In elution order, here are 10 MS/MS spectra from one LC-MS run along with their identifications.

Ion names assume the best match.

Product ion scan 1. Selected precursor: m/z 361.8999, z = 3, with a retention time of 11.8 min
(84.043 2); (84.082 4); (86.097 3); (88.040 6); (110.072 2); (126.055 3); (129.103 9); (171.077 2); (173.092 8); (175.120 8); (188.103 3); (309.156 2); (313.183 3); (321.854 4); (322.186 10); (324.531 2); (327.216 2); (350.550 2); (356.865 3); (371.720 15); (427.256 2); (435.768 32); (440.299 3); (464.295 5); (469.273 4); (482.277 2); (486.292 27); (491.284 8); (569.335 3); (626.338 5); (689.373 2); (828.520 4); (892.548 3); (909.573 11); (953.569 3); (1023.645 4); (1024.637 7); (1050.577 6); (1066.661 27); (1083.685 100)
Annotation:
m/z 175.12: y1+ +R
m/z 828.52: y7+
m/z 464.30: y8++ +V
m/z 327.22: b3+ +RVA
m/z 440.30: b4+ +L
m/z 909.57: b8+
m/z 892.55: b8-NH3+
m/z 1083.69: parent+
m/z 84.08: K-NH3 immonium
m/z 86.10: L/I immonium
Possible identities:
1. RVALANRKR: fairly high

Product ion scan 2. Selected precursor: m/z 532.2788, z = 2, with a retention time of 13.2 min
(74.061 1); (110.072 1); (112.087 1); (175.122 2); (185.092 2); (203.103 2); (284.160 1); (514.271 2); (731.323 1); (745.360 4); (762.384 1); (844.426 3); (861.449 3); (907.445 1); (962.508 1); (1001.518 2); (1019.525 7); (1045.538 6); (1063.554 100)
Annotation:
m/z 175.12: y1+ +R
m/z 762.38: y6+
m/z 861.45: y7+ +V
m/z 962.51: y8+ +T
m/z 203.10: b2+ +TT
m/z 745.36: y6-NH3+
m/z 844.43: y7-NH3+
m/z 185.09: b2-H2O+
m/z 284.16: b3-H2O+
m/z 74.06: a1+
m/z 1063.55: parent+
m/z 112.09: R-NH3 immonium
Possible identities:
1. TTVSQESRR: fairly high

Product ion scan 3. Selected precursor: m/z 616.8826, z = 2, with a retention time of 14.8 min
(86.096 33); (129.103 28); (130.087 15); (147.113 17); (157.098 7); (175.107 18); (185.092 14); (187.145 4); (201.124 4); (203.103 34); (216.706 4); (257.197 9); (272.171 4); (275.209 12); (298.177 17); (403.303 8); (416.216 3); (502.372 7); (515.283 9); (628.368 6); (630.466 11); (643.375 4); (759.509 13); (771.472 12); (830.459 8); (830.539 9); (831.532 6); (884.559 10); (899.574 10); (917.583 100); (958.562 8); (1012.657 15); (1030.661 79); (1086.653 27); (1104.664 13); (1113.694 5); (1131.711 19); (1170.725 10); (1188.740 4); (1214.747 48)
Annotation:
m/z 147.11: y1+ +K
m/z 275.21: y2+ +K
m/z 403.30: y3+ +K
m/z 502.37: y4+ +V
m/z 630.47: y5+ +K
m/z 759.51: y6+ +E
m/z 830.54: y7+ +A
m/z 917.58: y8+ +S
m/z 1030.66: y9+ +I
m/z 1131.71: y10+ +T
m/z 203.10: b2+ +TT
m/z 830.46: b8+
m/z 958.56: b9+ +K
m/z 1086.65: b10+ +K
m/z 129.10: y1-H2O+
m/z 130.09: y1-NH3+
m/z 257.20: y2-H2O+
m/z 899.57: y8-H2O+
m/z 1012.66: y9-H2O+
m/z 1113.69: y10-H2O+
m/z 185.09: b2-H2O+
m/z 298.18: b3-H2O+
m/z 175.11: a2+
m/z 201.12: internal IS
m/z 416.22: internal SAEK
m/z 86.10: L/I immonium
Possible identities:
1. TTISAEKVKKK: high

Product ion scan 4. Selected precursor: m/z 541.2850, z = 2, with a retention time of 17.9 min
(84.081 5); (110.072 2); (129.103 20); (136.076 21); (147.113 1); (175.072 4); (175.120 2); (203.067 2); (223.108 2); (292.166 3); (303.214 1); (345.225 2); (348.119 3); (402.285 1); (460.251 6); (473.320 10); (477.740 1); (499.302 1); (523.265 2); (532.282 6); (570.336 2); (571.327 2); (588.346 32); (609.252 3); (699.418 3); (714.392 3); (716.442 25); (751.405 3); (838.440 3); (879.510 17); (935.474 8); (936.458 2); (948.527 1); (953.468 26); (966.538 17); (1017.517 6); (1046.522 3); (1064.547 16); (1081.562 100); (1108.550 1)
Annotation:
m/z 147.11: y1+ +K
m/z 303.21: y2+ +R
m/z 402.29: y3+ +V
m/z 473.32: y4+ +A
m/z 588.35: y5+ +D
m/z 716.44: y6+ +K
m/z 879.51: y7+ +Y
m/z 966.54: y8+ +S
m/z 203.07: b2+ +DS
m/z 609.25: b5+ +YKD
m/z 129.10: y1-H2O+
m/z 570.34: y5-H2O+
m/z 571.33: y5-NH3+
m/z 699.42: y6-NH3+
m/z 948.53: y8-H2O+
m/z 348.12: b3-H2O+
m/z 175.07: a2+
m/z 532.28: parent-H2O++
m/z 1081.56: parent+
m/z 292.17: internal YK
m/z 84.08: K-NH3 immonium
m/z 136.08: Y immonium
Possible identities:
1. DSYKDAVRK: high

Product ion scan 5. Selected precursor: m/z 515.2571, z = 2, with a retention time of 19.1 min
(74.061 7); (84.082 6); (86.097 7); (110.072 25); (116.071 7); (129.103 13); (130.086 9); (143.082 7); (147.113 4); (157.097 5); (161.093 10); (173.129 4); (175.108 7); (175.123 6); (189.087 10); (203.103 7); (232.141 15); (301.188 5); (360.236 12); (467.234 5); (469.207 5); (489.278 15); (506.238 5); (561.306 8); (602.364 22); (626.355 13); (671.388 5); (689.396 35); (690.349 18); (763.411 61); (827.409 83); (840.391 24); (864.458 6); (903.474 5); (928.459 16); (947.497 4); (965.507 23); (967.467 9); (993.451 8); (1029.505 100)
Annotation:
m/z 147.11: y1+ +K
m/z 301.19: y3+ +GP
m/z 561.31: y5+ +IM[Oxidation]
m/z 690.35: y6+ +E
m/z 827.41: y7+ +H
m/z 928.46: y8+ +T
m/z 203.10: b2+ +TT
m/z 469.21: b4+ +HE
m/z 129.10: y1-H2O+
m/z 130.09: y1-NH3+
m/z 626.36: y6-CH4SO+
m/z 763.41: y7-CH4SO+
m/z 864.46: y8-CH4SO+
m/z 74.06: a1+
m/z 175.11: a2+
m/z 1029.51: parent+
m/z 84.08: K-NH3 immonium
m/z 86.10: L/I immonium
m/z 110.07: H immonium
Possible identities:
1. TTHEIM[Oxidation]GPK: high

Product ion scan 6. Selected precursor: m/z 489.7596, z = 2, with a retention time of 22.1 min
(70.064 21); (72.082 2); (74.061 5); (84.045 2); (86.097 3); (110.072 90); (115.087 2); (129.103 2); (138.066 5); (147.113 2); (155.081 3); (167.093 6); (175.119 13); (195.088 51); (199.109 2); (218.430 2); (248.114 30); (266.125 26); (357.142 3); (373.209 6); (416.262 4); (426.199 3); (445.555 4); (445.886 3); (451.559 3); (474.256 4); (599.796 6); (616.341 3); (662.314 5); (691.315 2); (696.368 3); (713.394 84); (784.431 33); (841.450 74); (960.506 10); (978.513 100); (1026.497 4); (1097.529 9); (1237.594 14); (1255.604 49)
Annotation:
m/z 175.12: y1+ +R
m/z 416.26: y3+ +QL
m/z 616.34: y5+ +AE
m/z 713.39: y6+ +P
m/z 784.43: y7+ +A
m/z 841.45: y8+ +G
m/z 195.09: b2+ +HG
m/z 266.13: b3+ +A
m/z 691.32: b7+
m/z 696.37: y6-NH3+
m/z 248.11: b3-H2O+
m/z 167.09: a2+
m/z 978.51: parent+
m/z 426.20: internal PAEQ
m/z 70.06: P immonium
m/z 84.05: E-H2O immonium
m/z 86.10: L/I immonium
m/z 110.07: H immonium
Possible identities:
1. HGAPAEQLR: high

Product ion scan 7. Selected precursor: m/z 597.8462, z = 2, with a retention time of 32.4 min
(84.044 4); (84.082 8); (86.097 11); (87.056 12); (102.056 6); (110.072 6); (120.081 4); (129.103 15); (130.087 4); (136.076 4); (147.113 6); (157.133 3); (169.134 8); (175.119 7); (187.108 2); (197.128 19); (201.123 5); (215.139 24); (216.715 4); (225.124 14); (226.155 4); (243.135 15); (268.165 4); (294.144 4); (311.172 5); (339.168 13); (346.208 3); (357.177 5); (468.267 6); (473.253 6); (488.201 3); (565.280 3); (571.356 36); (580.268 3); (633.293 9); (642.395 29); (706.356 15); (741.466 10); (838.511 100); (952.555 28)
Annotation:
m/z 147.11: y1+ +K
m/z 346.21: y3+ +AQ
m/z 571.36: y5+ +PK
m/z 642.40: y6+ +A
m/z 741.47: y7+ +V
m/z 838.51: y8+ +P
m/z 952.56: y9+ +N
m/z 243.14: b2+ +EL
m/z 357.18: b3+ +N
m/z 129.10: y1-H2O+
m/z 130.09: y1-NH3+
m/z 468.27: y9-NH3++
m/z 225.12: b2-H2O+
m/z 339.17: b3-H2O+
m/z 102.06: a1+
m/z 215.14: a2+
m/z 169.13: internal PV-CO
m/z 197.13: internal PV
m/z 226.16: internal PK
m/z 268.17: internal PVA
m/z 311.17: internal NPV
m/z 84.04: E-H2O immonium
m/z 84.08: K-NH3 immonium
m/z 86.10: L/I immonium
m/z 87.06: N immonium
Possible identities:
1. ELNPVAPKAQK: high

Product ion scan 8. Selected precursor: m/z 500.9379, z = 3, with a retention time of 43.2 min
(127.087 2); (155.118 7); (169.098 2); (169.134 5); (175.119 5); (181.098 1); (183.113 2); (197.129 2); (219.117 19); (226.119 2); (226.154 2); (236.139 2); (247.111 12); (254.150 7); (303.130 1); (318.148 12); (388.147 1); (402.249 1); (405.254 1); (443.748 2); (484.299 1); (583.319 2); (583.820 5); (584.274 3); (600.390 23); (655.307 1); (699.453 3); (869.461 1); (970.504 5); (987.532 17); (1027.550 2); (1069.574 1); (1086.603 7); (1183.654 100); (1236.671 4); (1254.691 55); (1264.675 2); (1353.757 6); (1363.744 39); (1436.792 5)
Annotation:
m/z 175.12: y1+ +R
m/z 600.39: y5+
m/z 443.75: y8++ +GND
m/z 987.53: y9+ +T
m/z 1086.60: y10+ +V
m/z 1183.65: y11+ +P
m/z 1254.69: y12+ +A
m/z 1353.76: y13+ +V
m/z 247.11: b2+ +M[Oxidation]V
m/z 318.15: b3+ +A
m/z 484.30: y4-NH3+
m/z 869.46: y8-NH3+
m/z 970.50: y9-NH3+
m/z 1069.57: y10-NH3+
m/z 583.32: y11-H2O++
m/z 583.82: y11-NH3++
m/z 1236.67: y12-H2O+
m/z 183.11: b2-CH4SO+
m/z 254.15: b3-CH4SO+
m/z 219.12: a2+
m/z 169.10: internal AP
m/z 169.13: internal PV-CO
m/z 197.13: internal PV
m/z 388.15: internal TGND
Possible identities:
1. M[Oxidation]VAPVTGNDVGIRR: high

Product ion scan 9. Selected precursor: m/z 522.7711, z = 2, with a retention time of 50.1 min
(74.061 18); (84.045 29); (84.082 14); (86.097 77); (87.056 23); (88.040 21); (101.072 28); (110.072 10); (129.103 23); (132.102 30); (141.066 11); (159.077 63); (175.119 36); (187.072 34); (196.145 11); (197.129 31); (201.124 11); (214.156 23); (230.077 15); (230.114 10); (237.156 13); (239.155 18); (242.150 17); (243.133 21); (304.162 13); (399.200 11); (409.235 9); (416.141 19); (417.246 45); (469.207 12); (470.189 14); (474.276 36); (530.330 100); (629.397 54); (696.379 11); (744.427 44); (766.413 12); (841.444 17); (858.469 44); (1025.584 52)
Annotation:
m/z 175.12: y1+ +R
m/z 304.16: y2+ +E
m/z 417.25: y3+ +L
m/z 530.33: y4+ +I
m/z 629.40: y5+ +V
m/z 744.43: y6+ +D
m/z 858.47: y7+ +N
m/z 187.07: b2+ +DA
m/z 416.14: b4+ +ND
m/z 841.44: y7-NH3+
m/z 88.04: a1+
m/z 159.08: a2+
m/z 230.08: internal ND
m/z 243.13: internal LE
m/z 84.05: E-H2O immonium
m/z 86.10: L/I immonium
m/z 87.06: N immonium
Possible identities:
1. DANDVILER: high

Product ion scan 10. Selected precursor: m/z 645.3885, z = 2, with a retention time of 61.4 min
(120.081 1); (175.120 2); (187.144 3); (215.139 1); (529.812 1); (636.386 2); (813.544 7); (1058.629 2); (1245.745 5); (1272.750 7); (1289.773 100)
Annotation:
m/z 175.12: y1+ +R
m/z 813.54: y7+
m/z 215.14: b2+ +TI
m/z 1058.63: b9+
m/z 529.81: b9++
m/z 187.14: a2+
m/z 636.39: parent-H2O++
m/z 1289.77: parent+
m/z 120.08: F immonium
Possible identities:
1. TIFDAKRLIGR: fairly high

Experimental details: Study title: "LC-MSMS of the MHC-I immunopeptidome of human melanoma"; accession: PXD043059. The material is from Homo sapiens. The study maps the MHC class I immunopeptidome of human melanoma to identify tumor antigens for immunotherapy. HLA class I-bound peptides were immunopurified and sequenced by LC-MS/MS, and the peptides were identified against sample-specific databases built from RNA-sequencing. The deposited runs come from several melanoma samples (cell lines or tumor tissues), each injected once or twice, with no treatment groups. Recorded for this sample: extract: MHC class I immunoprecipitated peptides. Undigested sample; no protease applied. Recorded on orbitrap.